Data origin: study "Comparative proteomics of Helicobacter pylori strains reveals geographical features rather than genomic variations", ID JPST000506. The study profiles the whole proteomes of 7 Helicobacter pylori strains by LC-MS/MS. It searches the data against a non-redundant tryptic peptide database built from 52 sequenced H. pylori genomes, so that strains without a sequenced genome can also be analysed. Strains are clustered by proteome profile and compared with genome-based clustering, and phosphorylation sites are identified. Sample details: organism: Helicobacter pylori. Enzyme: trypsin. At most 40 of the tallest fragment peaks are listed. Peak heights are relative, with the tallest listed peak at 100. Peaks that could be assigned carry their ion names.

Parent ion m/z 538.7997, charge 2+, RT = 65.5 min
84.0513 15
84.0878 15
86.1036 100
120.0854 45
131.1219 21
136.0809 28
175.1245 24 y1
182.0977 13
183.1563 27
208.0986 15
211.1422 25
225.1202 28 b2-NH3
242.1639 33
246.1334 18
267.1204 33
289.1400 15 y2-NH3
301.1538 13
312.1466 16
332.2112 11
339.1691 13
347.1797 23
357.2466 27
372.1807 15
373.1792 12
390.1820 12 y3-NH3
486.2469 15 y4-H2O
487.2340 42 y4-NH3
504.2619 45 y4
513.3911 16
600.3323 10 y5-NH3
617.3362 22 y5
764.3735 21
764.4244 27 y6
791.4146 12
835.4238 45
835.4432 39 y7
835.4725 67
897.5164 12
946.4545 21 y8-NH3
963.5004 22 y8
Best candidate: IQAFLPTMR (prob. 0.99)
Elemental formula: C49H81N13O12S
Theoretical neutral mass: 1075.5848 Da
Precursor error: +0.0 ppm
Intensity explained: 32%
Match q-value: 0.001
Neutral mass: 1075.585 Da
Order taken from the database: P6-M8